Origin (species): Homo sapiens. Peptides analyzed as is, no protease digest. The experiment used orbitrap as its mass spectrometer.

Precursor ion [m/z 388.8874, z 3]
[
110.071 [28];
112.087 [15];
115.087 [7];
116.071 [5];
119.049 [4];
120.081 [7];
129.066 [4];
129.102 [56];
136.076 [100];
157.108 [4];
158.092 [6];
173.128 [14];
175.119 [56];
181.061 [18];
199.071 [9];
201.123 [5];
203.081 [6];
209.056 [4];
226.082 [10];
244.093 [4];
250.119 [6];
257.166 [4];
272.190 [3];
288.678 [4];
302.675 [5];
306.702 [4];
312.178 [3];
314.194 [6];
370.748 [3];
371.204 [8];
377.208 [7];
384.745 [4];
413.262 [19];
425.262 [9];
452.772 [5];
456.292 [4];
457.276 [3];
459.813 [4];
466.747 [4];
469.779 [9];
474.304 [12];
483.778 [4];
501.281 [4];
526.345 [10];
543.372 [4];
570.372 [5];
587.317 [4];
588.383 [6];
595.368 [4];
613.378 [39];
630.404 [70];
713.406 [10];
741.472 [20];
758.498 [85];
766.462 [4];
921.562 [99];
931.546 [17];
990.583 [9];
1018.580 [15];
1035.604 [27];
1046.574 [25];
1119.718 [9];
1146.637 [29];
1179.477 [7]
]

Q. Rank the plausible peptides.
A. ENYKSLVRR, 0.99

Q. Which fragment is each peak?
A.
immonium R-NH3 112.087
immonium Y 136.076
y(1)-H2O 157.108
y(1)-NH3 158.092
internal SL-CO 173.128
y(1) 175.119
internal SL 201.123
b(2)-H2O 226.082
b(2) 244.093
y(4)²⁺ 272.190
y(5)-H2O²⁺ 306.702
y(2)-NH3 314.194
y(6)-H2O²⁺ 370.748
y(3)-NH3 413.262
y(7)-NH3²⁺ 452.772
internal SLVR 456.292
y(4)-NH3 526.345
y(4) 543.372
y(5)-NH3 613.378
y(5) 630.404
y(6)-NH3 741.472
y(6) 758.498
y(7) 921.562
y(8)-NH3 1018.580
y(8) 1035.604

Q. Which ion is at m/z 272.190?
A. Ion: y(4)²⁺. m/z: 272.190. Corresponds to the last 4 residues (LVRR), charge 2+.

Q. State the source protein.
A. Nuclear receptor corepressor 2 (NCOR2, Q9Y618), residues 477 to 485.

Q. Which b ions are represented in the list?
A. b2.